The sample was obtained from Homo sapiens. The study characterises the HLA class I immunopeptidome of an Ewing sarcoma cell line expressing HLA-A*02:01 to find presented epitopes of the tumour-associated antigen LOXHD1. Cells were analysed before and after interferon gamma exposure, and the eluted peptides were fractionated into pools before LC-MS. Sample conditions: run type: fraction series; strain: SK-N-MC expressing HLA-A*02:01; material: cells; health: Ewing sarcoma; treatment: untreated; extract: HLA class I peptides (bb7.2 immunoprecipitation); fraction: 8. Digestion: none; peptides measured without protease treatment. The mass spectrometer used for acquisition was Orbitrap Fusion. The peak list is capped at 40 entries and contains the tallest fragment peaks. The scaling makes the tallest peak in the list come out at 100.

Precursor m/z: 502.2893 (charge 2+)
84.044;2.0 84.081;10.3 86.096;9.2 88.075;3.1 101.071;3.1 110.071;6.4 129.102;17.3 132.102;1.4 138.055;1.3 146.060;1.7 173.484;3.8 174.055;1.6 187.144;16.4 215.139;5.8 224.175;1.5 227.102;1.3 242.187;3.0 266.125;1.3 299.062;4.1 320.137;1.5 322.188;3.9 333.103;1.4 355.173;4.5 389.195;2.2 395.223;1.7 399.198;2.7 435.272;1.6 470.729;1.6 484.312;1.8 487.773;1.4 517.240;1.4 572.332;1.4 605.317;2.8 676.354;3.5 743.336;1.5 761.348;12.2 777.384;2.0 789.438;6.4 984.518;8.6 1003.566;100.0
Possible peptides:
1) TLLAHIHQA, probability 99%
PTMs: none
Theoretical neutral mass: 1002.5611 Da
Cleavages seen: 4 of 8
Protein match: Zinc finger protein 423 (ZNF423, Q2M1K9)
Residues: 309-317
Order taken from the database: T1-L2, H5-I6, H7-A9
Peaks accounted for: {"355.173": "y3", "605.317": "y5", "676.354": "y6", "789.438": "y7", "395.223": "y7++", "215.139": "b2", "187.144": "a2", "1003.566": "p", "322.188": "int. LAH", "435.272": "int. LLAH", "84.044": "immonium Q-NH3", "86.096": "immonium L/I", "101.071": "immonium Q", "110.071": "immonium H"}